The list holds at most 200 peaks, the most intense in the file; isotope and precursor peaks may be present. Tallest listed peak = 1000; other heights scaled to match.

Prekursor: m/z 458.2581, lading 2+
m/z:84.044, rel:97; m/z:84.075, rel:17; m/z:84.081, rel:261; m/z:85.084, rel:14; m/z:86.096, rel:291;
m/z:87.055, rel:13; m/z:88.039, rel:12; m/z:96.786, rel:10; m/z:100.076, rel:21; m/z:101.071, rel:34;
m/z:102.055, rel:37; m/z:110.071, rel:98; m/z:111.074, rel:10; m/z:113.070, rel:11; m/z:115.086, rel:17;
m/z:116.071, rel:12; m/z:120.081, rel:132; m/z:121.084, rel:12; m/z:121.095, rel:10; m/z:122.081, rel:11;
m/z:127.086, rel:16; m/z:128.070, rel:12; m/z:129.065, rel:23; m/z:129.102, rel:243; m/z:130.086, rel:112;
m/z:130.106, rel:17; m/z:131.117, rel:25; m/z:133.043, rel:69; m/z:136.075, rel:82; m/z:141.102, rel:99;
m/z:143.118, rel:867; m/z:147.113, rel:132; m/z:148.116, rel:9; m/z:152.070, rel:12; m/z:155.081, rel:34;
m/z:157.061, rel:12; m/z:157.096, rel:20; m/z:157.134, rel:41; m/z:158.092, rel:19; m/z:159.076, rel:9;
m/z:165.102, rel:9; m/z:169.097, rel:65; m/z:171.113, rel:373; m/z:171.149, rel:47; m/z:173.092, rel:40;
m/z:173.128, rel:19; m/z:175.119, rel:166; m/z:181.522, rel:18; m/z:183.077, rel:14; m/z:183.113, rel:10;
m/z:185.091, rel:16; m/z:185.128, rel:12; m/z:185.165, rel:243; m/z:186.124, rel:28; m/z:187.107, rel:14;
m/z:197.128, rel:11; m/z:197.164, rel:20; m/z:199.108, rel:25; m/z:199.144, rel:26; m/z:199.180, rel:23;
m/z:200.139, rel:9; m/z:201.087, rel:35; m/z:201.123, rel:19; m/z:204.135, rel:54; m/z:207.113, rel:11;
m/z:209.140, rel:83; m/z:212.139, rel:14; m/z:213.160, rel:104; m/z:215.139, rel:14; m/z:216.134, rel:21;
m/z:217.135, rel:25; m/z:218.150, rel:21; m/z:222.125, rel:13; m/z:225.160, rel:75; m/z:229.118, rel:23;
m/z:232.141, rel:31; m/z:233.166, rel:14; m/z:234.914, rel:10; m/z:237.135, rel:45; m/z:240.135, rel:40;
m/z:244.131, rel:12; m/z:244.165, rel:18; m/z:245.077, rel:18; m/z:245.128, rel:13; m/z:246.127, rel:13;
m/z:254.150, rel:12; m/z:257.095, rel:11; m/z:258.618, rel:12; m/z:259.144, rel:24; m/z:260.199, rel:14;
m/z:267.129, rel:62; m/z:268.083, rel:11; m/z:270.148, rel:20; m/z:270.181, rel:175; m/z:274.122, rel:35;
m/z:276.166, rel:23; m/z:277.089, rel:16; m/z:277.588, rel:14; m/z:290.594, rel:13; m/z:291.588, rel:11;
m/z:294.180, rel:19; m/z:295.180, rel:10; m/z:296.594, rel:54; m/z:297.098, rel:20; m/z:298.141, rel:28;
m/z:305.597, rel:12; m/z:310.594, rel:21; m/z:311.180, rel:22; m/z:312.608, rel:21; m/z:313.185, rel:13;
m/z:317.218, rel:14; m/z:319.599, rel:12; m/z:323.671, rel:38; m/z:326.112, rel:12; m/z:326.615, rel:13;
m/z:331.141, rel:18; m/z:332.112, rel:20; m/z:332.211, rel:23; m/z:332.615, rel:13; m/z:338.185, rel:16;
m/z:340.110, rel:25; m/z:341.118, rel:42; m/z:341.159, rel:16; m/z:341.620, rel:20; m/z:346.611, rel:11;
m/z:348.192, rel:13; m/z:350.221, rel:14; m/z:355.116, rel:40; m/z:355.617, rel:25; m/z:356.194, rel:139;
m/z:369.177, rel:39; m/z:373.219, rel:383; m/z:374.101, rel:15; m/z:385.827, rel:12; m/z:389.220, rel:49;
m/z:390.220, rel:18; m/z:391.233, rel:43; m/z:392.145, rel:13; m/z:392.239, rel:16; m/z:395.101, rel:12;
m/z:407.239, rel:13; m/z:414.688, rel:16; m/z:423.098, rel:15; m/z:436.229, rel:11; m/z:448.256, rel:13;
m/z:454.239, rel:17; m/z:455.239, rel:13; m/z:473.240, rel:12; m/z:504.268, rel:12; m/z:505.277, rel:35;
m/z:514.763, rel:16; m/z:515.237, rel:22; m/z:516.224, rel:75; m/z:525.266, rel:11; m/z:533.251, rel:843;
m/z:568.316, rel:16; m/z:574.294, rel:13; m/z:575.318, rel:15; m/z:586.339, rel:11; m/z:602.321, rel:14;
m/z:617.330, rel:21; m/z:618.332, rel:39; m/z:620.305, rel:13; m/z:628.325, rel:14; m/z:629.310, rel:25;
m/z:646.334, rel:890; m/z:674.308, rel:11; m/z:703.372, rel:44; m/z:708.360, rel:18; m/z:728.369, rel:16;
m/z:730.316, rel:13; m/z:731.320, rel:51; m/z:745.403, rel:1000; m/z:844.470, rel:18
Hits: {"AVVLC[Carbamidomethyl]PTR": "near certain, 99%"}
Theoretical neutral mass: 914.5008 Da
Mass error: +1.0 ppm
Share of listed intensity explained: 60%
Protein match: DEAD-box ATP-dependent RNA helicase 39 (KIW84_012639, A0A9D5BI14)
Protein positions: 227-234
Taxon: Pisum sativum
Measured neutral mass: 914.502 Da
Peaks accounted for: 745.403 = y6; 646.334 = y5; 143.118 = a2; 533.251 = y4; 373.219 = y3; 171.113 = b2; 86.096 = immonium L/I; 185.165 = internal VL-CO; 270.181 = b3; 175.119 = y1; 356.194 = y3-NH3; 213.160 = internal VL; 516.224 = y4-NH3; 133.043 = immonium C(cam); 267.129 = y4(2+); 171.149 = internal VV-CO; 323.671 = y5(2+); 274.122 = internal LC[Carbamidomethyl]; 199.144 = internal VV; 629.310 = y5-NH3; 199.108 = internal PT; 259.144 = y2-NH3; 276.166 = y2; 515.237 = y4-H2O; 158.092 = y1-NH3; 844.470 = y7; 628.325 = y5-H2O; 246.127 = internal LC[Carbamidomethyl]-CO; 258.618 = y4-NH3(2+)

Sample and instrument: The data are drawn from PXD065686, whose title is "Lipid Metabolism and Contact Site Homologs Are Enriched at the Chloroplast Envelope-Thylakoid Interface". The sample is from Lathyrus oleraceus. Experimental condition: material: chloroplast membrane fraction; extract: sucrose gradient membrane fraction, in-gel tryptic digest. Cleavage enzyme: trypsin. MS instrument: Orbitrap Eclipse.